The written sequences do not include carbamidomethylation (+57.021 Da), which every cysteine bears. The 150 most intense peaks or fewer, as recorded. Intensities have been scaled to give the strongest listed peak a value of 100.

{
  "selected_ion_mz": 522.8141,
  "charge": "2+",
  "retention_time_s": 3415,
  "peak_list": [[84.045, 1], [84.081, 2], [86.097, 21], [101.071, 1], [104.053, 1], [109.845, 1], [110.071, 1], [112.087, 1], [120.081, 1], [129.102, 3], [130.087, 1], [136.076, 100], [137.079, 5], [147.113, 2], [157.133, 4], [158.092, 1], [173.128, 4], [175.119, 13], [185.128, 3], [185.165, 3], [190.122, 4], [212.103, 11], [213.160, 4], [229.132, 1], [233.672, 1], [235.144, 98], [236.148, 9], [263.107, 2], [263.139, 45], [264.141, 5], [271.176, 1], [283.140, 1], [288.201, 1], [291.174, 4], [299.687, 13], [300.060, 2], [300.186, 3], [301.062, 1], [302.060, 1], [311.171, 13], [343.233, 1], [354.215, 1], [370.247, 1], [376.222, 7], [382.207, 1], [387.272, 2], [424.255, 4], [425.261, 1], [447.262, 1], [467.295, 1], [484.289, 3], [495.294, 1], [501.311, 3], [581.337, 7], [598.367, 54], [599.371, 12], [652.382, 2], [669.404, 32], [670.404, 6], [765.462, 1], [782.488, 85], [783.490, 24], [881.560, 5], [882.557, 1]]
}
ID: YVLAPNVIR
Confidence: about even
Competing matches: YVIAPNVIR [about even]
Measured neutral mass: 1043.614 Da
Marked peaks (top candidate):
immonium L/I	86.097
immonium R-NH3	112.087
immonium Y	136.076
immonium Y M+1	137.079
int. LA-CO	157.133
y1-NH3	158.092
y1	175.119
int. LA	185.128
int. VL-CO	185.165
int. PN	212.103
int. VL	213.160
a2	235.144
a2 M+1	236.148
b2	263.139
b2 M+1	264.141
y2-NH3	271.176
int. APN	283.140
y2	288.201
y5-NH3^2	291.174
y5^2	299.687
y5^2 M+1	300.186
int. PNV	311.171
y3-NH3	370.247
b3	376.222
int. APNV	382.207
y3	387.272
int. PNVI	424.255
int. PNVI M+1	425.261
b4	447.262
y4-NH3	484.289
y4	501.311
y5-NH3	581.337
y5	598.367
y5 M+1	599.371
y6-NH3	652.382
y6	669.404
y6 M+1	670.404
y7-NH3	765.462
y7	782.488
y7 M+1	783.490
y8	881.560
y8 M+1	882.557

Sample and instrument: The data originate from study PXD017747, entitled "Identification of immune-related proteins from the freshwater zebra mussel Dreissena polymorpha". The material is from Dreissena polymorpha. The protein sample was treated with trypsin for digestion. Measured on Q Exactive HF.